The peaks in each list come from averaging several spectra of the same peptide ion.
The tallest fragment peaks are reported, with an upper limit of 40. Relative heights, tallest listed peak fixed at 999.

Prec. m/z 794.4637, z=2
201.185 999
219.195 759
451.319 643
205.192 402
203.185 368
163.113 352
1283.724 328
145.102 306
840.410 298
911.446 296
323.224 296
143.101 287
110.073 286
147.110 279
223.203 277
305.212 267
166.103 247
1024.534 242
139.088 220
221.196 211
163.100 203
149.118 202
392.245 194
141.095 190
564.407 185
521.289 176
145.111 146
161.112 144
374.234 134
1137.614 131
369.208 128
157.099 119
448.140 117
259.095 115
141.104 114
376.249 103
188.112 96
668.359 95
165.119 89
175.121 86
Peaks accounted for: {"451.319": "y1", "564.407": "y2", "392.245": "b1", "521.289": "b2", "668.359": "b3", "840.410": "b5", "911.446": "b6", "1024.534": "b7", "1137.614": "b8", "305.212": "intact tag"}
Likeliest peptide: [iTRAQ8plex]-SEFGDAIIK[iTRAQ8plex] [0.99]
Modified residues: an iTRAQ 8-plex tag on the N-terminus and an iTRAQ 8-plex tag on K9 | Molecular formula: C58[13C]14H118N16[15N]2O21 | Monoisotopic mass: 1586.9129 Da | Explained intensity: 25% | Bonds covered: 7 of 8

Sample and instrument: Species of origin: Escherichia coli. Fragmentation was done with HCD.